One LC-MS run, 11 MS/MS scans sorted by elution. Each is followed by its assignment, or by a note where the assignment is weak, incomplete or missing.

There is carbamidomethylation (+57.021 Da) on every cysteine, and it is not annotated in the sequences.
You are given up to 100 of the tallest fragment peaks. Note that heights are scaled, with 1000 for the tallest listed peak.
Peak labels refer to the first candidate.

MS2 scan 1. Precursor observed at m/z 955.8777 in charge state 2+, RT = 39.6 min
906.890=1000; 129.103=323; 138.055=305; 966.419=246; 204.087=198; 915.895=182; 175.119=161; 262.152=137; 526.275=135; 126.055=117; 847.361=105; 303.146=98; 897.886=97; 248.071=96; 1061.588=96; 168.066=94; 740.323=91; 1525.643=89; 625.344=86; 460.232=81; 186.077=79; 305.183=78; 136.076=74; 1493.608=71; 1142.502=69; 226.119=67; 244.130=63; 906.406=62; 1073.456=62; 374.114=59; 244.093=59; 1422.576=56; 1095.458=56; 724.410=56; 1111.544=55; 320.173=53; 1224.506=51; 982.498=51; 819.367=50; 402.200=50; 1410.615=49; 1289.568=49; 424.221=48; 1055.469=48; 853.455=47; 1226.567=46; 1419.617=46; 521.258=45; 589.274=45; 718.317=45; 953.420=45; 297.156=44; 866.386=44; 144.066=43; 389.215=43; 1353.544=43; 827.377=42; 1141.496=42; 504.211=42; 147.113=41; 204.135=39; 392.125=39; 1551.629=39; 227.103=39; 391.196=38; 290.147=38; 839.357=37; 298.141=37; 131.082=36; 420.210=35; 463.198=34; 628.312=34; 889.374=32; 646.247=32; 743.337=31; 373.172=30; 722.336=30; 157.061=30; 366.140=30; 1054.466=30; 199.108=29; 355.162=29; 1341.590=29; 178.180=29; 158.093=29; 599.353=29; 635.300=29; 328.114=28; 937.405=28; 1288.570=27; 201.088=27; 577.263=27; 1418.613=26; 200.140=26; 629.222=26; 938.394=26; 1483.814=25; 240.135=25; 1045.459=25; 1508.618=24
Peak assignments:
m/z 175.119: y1 +R
m/z 262.152: y2 +S
m/z 391.196: y3 +E
m/z 577.263: y5 +GE
m/z 740.323: y6 +Y
m/z 966.419: y8 +PE
m/z 1095.458: y9 +E
m/z 1224.506: y10 +E
m/z 1353.544: y11 +E
m/z 320.173: b2 +YR
m/z 158.093: y1-17
m/z 1493.608: y13-98
m/z 303.146: b2-17
m/z 460.232: b4-98
m/z 589.274: b5-98
m/z 718.317: b6-98
m/z 847.361: b7-98
m/z 1073.456: b9-98
m/z 1422.576: b12-98
m/z 1551.629: b13-98
m/z 906.890: precursor-98(2+)
m/z 136.076: imm Y
Best match: YRAS(+79.97)EEEPEYGEESR [0.99]
Calculated mass: 1909.7367 Da

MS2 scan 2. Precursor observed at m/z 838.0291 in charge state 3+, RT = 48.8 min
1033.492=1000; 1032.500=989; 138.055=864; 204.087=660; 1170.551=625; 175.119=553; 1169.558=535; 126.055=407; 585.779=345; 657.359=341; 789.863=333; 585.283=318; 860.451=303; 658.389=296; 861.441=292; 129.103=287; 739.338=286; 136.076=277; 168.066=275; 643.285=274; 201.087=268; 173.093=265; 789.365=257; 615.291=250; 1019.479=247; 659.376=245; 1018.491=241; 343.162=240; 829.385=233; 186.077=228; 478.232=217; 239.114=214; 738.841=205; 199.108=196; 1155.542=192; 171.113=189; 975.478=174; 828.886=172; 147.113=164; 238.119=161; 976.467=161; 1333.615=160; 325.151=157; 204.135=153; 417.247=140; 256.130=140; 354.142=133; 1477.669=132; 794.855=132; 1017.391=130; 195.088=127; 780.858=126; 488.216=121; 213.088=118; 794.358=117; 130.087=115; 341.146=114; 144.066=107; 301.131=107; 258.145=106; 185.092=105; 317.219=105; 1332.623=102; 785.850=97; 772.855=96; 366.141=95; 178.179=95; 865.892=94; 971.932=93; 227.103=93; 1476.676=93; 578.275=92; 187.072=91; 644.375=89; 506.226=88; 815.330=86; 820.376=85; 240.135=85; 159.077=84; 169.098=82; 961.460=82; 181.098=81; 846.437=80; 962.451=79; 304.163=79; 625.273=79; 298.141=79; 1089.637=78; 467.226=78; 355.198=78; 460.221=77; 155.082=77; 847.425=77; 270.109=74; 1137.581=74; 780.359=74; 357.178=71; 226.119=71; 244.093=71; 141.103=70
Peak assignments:
m/z 147.113: y1 +K
m/z 204.135: y2 +G
m/z 317.219: y3 +L
m/z 657.359: y6 +PEN
m/z 772.855: y14(2+)
m/z 865.892: y16(2+) +GE
m/z 201.087: b2 +AE
m/z 129.103: y1-18
m/z 130.087: y1-17
m/z 971.932: y18-98(2+)
m/z 341.146: b4-18
m/z 173.093: a2
Best match: AETGLT(+79.97)EGEGEGEEEKEPENLGK [0.80]; else AET(+79.97)GLTEGEGEGEEEKEPENLGK [0.10]
The peaks do not settle the modification site.

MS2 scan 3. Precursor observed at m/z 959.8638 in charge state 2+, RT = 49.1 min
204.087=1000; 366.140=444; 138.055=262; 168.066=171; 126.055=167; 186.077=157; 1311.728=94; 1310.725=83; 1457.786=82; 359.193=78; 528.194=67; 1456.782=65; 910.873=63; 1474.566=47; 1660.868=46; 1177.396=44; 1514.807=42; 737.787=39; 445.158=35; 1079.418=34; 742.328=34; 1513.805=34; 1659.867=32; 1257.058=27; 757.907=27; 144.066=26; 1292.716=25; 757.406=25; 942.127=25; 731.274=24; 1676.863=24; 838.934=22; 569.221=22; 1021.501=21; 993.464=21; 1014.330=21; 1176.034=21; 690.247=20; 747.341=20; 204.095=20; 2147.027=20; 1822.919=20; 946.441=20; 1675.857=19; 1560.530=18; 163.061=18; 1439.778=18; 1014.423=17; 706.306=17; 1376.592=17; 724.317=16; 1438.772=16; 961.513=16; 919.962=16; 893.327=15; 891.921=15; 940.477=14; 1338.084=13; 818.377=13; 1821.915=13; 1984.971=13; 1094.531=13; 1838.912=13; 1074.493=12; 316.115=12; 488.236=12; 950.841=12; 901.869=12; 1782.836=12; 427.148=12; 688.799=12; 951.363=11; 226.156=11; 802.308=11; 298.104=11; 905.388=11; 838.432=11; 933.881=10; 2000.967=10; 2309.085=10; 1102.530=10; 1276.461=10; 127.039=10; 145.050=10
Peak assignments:
m/z 359.193: y3 +PKD
m/z 488.236: y4 +E
m/z 1014.330: y8
m/z 1177.396: y9 +Y
m/z 1276.461: y10 +V
m/z 1474.566: y12 +PT
m/z 737.787: y12(2+)
m/z 802.308: y13(2+) +E
m/z 316.115: b3 +EGE
m/z 445.158: b4 +E
m/z 742.328: b7 +PTV
m/z 905.388: b8 +Y
m/z 1560.530: b13
m/z 1079.418: y9-98
m/z 1376.592: y12-98
m/z 688.799: y12-98(2+)
m/z 298.104: b3-18
m/z 427.148: b4-18
m/z 724.317: b7-18
m/z 910.873: precursor-98(2+)
Best match: EGEEPTVYS(+79.97)DDEEPKD [0.90]
Calculated mass: 1917.7041 Da

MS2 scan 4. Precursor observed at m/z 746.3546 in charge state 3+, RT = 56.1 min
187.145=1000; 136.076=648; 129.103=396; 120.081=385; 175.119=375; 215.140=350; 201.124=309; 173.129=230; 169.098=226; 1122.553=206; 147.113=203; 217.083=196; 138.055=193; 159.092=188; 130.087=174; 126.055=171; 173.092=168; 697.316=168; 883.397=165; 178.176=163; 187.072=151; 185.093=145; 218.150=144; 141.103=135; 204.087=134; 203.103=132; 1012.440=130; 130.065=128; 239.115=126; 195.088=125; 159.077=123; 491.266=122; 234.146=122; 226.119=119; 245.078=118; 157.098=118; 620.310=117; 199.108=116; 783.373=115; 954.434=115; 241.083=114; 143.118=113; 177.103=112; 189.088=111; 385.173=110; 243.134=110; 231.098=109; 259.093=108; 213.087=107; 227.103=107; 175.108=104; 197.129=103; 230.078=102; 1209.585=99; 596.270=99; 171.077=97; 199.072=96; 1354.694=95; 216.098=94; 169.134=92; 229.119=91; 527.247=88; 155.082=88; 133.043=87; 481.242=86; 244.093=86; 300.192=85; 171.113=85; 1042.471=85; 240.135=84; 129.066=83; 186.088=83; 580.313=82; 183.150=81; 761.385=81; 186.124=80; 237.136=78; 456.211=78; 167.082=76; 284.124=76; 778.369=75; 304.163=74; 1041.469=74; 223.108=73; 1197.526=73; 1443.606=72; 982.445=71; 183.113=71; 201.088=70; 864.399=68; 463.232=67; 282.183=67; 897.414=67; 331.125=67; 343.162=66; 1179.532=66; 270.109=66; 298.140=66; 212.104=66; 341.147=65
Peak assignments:
m/z 147.113: y1 +K
m/z 218.150: y2 +A
m/z 491.266: y4 +CI
m/z 620.310: y5 +Q(+0.98)
m/z 783.373: y6 +Y
m/z 897.414: y7 +N
m/z 954.434: y8 +G
m/z 1041.469: y9 +S
m/z 1443.606: y13
m/z 215.140: b2 +TL
m/z 129.103: y1-18
m/z 130.087: y1-17
m/z 201.124: y2-17
m/z 197.129: b2-18
m/z 187.145: a2
m/z 331.125: internal-ADSG
m/z 481.242: internal-Q(+0.98)ITH
m/z 133.043: imm C(cam)
m/z 136.076: imm Y
m/z 1042.471: y9+i
Best match: TLQ(+0.98)ITHVSEADSGNYQ(+0.98)CIAK [0.85]; else TLQITHVSEADSGNYQ(+0.98)CIAK picked at isotope +1 [0.05]
The extra dalton could be deamidation or an isotope peak.
Calculated mass: 2236.0318 Da

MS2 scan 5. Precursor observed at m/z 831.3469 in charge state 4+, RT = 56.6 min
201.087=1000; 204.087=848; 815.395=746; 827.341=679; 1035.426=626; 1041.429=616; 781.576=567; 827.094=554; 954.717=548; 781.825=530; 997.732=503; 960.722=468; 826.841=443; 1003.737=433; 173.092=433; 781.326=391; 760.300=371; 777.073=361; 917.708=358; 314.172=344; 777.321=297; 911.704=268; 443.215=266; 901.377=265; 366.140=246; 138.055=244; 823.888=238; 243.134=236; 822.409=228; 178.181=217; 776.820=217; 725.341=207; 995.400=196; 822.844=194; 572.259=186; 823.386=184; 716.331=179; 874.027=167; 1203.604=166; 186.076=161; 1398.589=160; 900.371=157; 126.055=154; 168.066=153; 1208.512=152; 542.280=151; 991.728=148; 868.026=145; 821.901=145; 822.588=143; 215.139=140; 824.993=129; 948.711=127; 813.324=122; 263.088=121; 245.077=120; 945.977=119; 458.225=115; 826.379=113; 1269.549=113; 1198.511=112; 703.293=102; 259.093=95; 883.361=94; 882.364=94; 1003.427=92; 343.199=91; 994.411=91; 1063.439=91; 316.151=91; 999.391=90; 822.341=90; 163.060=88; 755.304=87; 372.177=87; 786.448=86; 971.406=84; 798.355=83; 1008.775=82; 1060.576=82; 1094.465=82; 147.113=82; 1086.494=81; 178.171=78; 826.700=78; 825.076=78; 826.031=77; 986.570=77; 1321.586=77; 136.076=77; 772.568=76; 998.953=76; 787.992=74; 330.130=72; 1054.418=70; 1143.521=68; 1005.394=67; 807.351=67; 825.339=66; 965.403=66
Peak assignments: -
Best match: not identified

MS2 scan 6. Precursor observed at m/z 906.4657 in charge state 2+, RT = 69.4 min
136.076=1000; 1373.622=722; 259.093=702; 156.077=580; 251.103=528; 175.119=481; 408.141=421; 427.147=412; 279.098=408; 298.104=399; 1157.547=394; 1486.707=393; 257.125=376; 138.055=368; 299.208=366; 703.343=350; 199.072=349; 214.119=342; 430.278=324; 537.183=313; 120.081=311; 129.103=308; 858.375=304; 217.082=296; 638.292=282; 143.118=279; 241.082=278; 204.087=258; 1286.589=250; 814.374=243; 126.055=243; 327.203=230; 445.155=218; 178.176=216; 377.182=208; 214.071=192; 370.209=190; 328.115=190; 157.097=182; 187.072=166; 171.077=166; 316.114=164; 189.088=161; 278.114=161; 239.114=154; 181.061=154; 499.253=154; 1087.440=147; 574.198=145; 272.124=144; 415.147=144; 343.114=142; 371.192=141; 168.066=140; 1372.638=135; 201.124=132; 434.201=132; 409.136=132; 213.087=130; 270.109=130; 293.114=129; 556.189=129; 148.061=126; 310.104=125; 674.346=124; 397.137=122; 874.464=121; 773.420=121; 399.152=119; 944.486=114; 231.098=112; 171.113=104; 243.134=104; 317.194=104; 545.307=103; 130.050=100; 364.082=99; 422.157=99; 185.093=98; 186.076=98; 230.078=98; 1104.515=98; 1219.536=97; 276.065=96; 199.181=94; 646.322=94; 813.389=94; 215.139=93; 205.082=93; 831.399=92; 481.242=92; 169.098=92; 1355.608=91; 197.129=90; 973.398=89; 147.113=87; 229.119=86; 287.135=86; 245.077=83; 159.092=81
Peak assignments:
m/z 175.119: y1 +R
m/z 317.194: y3 +AA
m/z 430.278: y4 +I
m/z 545.307: y5 +D
m/z 674.346: y6 +E
m/z 773.420: y7 +V
m/z 874.464: y8 +T
m/z 1372.638: y13
m/z 157.097: b2 +GV
m/z 214.119: b3 +G
m/z 327.203: b4 +I
m/z 1157.547: y11-17
m/z 1286.589: y12-17
m/z 1355.608: y13-17
m/z 129.103: a2
m/z 299.208: a4
Best match: GVGIIS(-18.01)EGNETVEDIAAR [0.30]; else GVGIISE(-18.01)GNETVEDIAAR [0.05]
The peaks do not settle the modification site.

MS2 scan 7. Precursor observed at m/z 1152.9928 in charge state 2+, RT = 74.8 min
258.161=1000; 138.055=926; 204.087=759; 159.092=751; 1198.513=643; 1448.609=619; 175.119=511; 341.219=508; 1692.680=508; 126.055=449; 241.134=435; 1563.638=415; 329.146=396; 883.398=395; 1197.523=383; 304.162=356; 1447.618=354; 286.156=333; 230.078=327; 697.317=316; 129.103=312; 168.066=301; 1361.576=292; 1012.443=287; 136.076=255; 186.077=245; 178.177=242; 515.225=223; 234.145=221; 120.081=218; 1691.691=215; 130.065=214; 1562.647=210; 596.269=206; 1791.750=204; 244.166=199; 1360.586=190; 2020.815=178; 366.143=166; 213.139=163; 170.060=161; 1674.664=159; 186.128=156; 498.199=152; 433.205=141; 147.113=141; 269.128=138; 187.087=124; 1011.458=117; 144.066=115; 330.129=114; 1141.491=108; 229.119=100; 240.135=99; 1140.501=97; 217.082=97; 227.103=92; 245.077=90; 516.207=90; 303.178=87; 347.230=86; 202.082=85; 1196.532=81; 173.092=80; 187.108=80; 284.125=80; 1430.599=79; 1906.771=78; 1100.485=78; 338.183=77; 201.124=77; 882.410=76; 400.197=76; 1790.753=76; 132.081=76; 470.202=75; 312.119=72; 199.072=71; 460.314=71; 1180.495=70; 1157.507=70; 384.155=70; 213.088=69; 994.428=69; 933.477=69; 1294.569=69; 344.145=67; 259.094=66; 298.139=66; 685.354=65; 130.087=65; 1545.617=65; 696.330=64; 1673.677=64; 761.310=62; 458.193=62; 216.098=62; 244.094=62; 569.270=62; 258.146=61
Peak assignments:
m/z 175.119: y1 +R
m/z 304.162: y2 +Q(+0.98)
m/z 433.205: y3 +E
m/z 596.269: y4 +Y
m/z 697.317: y5 +T
m/z 883.398: y6 +W
m/z 1012.443: y7 +Q(+0.98)
m/z 1140.501: y8 +Q
m/z 1197.523: y9 +G
m/z 1360.586: y10 +Y
m/z 1447.618: y11 +S
m/z 1562.647: y12 +D
m/z 1691.691: y13 +E
m/z 1790.753: y14 +V
m/z 286.156: b2 +WV
m/z 400.197: b3 +N
m/z 515.225: b4 +D
m/z 994.428: y7-18
m/z 1180.495: y9-17
m/z 1430.599: y11-17
m/z 1545.617: y12-17
m/z 1673.677: y13-18
m/z 1674.664: y13-17
m/z 498.199: b4-17
m/z 1692.680: b14-17
m/z 258.161: a2
m/z 329.146: internal-VND
m/z 344.145: internal-DVE
m/z 458.193: internal-NDVE
m/z 136.076: imm Y
m/z 159.092: imm W
m/z 1448.609: y11+i
Best match: WVNDVEDSYGQQ(+0.98)WTYEQ(+0.98)R [0.65]; else WVNDVEDSYGQ(+0.98)QWTYEQ(+0.98)R [0.30]
The peaks do not settle the modification site.

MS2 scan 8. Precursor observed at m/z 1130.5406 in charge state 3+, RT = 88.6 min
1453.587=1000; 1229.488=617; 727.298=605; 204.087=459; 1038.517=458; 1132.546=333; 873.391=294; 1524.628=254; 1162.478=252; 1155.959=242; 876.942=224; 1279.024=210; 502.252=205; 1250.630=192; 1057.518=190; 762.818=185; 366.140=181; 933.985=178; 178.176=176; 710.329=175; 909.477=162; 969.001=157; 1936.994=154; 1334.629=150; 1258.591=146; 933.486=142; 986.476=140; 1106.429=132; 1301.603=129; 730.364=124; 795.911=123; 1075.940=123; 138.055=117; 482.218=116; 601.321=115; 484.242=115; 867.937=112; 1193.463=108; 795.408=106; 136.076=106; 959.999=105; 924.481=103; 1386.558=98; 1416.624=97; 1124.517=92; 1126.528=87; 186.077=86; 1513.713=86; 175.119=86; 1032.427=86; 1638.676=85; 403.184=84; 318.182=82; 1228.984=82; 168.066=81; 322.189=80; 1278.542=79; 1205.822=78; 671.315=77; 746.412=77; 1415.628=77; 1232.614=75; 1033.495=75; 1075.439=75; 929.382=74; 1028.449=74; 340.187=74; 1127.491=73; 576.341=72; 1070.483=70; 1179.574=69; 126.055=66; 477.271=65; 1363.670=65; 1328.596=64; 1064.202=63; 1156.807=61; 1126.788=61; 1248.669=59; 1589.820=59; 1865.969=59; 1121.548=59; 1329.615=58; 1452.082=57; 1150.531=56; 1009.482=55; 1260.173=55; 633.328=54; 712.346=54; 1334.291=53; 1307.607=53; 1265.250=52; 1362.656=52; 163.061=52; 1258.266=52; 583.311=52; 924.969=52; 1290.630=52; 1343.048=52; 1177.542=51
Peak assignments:
m/z 175.119: y1 +R
m/z 322.189: y2 +F
m/z 671.315: y5 +GEY
m/z 1106.429: y9
m/z 1193.463: y10 +S
m/z 1453.587: y12 +PY
m/z 727.298: y12(2+)
m/z 1524.628: y13 +A
m/z 762.818: y13(2+)
m/z 1070.483: y18(2+)
m/z 1328.596: y24(2+)
m/z 477.271: b4
m/z 576.341: b5 +V
m/z 1250.630: b13
m/z 1589.820: b16 +PLQ(+0.98)
m/z 1865.969: b18 +YL
m/z 1936.994: b19 +A
m/z 1232.614: b13-18
m/z 1124.517: precursor-18(3+)
m/z 340.187: internal-PLQ(+0.98)
m/z 136.076: imm Y
Best match: YTIVVSATASDAAPLQ(+0.98)YLAPYSGCSMGEYFR [0.85]
Calculated mass: 3388.5632 Da

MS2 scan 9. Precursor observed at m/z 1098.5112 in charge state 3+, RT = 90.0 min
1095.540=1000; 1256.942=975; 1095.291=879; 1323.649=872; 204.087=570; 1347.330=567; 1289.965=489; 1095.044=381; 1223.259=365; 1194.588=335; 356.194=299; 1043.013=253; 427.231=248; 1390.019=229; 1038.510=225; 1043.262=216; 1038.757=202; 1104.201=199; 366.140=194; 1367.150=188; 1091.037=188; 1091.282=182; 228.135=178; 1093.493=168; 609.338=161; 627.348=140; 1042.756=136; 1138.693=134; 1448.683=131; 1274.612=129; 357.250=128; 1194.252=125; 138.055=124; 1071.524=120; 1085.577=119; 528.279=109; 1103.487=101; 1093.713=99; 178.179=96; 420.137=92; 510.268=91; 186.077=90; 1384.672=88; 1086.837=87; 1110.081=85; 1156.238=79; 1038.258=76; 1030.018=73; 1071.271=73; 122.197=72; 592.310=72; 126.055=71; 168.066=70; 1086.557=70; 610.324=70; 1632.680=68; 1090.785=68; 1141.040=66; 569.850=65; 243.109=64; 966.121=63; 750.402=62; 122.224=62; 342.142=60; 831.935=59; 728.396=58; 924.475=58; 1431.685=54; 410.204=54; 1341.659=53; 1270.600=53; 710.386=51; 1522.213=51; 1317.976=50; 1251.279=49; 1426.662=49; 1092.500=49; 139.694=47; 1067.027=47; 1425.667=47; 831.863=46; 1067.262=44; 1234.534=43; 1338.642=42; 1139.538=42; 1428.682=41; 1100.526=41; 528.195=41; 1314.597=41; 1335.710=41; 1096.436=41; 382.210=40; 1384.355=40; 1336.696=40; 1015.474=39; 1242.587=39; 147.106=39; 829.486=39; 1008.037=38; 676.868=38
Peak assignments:
m/z 357.250: y3 +PLK
m/z 829.486: y7
m/z 1138.693: y10 +PIV
m/z 569.850: y10(2+)
m/z 1030.018: y18(2+)
m/z 1086.557: y19(2+) +I
m/z 1194.588: y21(2+) +SE
m/z 1274.612: y22(2+) +C
m/z 1338.642: y23(2+) +Q
m/z 1367.150: y24(2+) +G
m/z 1092.500: precursor-18(3+)
Best match: GLFY(+79.97)GQCSEICGSNHSFMPIVLEMVPLK [0.65]

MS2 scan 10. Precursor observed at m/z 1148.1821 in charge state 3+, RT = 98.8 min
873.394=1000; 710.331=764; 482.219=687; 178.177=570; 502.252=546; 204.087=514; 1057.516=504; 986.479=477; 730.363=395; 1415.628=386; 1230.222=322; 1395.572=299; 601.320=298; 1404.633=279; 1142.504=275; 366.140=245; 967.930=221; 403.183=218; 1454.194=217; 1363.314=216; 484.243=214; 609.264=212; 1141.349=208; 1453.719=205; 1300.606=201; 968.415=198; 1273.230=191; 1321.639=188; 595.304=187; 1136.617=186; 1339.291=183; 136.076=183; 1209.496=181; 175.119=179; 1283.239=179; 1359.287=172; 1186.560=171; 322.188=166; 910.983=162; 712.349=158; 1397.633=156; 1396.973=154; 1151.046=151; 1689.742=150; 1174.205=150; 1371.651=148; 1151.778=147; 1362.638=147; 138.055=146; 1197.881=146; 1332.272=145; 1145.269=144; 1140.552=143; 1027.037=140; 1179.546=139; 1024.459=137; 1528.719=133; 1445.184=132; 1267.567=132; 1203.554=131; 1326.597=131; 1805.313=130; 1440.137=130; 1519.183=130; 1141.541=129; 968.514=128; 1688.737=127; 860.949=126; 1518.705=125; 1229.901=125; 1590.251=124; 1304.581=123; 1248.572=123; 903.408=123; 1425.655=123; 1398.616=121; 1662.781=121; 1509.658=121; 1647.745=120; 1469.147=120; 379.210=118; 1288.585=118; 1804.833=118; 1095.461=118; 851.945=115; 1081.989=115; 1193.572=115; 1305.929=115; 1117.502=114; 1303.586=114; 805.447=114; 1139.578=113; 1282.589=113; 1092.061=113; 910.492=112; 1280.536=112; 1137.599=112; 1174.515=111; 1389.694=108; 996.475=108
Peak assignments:
m/z 175.119: y1 +R
m/z 322.188: y2 +F
m/z 379.210: y3 +G
m/z 609.264: y5 +DD
m/z 1095.461: y9
m/z 1209.496: y10 +N
m/z 1280.536: y11 +A
m/z 1395.572: y12 +D
m/z 1248.572: b11
m/z 903.408: b16(2+)
m/z 967.930: b17(2+) +E
m/z 1024.459: b18(2+) +I
m/z 1081.989: b19(2+) +D
m/z 1117.502: b20(2+) +A
m/z 1174.515: b21(2+) +N
m/z 1303.586: b23(2+) +EE
m/z 1142.504: precursor-17(3+)
m/z 136.076: imm Y
Best match: KADYQAVDDEIEAN(+0.98)IEEIDANEEDIDDGFR [0.80]

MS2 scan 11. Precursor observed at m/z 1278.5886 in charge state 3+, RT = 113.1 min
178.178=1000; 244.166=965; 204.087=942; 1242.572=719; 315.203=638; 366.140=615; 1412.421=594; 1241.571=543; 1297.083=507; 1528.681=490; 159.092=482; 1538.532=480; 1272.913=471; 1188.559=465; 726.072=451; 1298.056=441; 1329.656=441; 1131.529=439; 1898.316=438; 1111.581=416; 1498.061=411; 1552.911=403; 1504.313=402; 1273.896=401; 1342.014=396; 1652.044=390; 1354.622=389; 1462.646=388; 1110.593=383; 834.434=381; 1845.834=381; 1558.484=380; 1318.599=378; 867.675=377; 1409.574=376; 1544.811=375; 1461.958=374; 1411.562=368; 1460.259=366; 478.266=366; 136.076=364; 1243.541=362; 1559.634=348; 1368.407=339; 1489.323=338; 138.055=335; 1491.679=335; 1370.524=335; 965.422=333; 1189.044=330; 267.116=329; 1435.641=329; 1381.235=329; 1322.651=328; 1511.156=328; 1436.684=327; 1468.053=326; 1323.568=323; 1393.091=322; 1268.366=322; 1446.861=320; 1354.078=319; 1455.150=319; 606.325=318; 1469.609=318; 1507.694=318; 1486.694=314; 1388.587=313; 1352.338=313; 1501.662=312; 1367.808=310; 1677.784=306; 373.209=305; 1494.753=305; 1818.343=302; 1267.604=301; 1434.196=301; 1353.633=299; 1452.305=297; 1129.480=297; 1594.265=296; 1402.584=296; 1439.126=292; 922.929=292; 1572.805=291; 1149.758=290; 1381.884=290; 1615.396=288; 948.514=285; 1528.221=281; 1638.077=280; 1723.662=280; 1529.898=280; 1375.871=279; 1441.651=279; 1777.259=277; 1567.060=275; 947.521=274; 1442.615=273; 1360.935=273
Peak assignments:
m/z 244.166: y2 +PK
m/z 315.203: y3 +A
m/z 478.266: y4 +Y
m/z 606.325: y5 +Q
m/z 834.434: y7 +EV
m/z 947.521: y8 +L
m/z 1110.593: y9 +Y
m/z 1845.834: y16
m/z 1297.083: y23(2+)
m/z 1353.633: y24(2+) +I
m/z 965.422: b9
m/z 1241.571: b11 +YI
m/z 1272.913: precursor-17(3+)
m/z 136.076: imm Y
m/z 1242.572: b11+i
Best match: SIQYTDAGEYICTASNTIGQ(+0.98)DSQ(+0.98)SMYLEVQYAPK [0.35]; else SIQYTDAGEYICTASN(+0.98)TIGQDSQSMYLEVQYAPK picked at isotope +1 [0.10]; else SIQYTDAGEYICTASNTIGQ(+0.98)DSQSMYLEVQYAPK picked at isotope +1 [0.05]

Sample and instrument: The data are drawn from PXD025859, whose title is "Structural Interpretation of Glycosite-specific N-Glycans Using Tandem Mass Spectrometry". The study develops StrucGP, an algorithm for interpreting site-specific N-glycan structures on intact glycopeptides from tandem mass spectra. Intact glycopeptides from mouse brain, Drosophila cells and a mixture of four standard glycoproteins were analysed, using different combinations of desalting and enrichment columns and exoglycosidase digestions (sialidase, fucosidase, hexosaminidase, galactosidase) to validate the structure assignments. Experimental condition: organism: Mus musculus; material: brain; treatment: sialidase. Proteolysis: trypsin. Mass spectrometer Orbitrap Fusion Lumos, fragmentation HCD.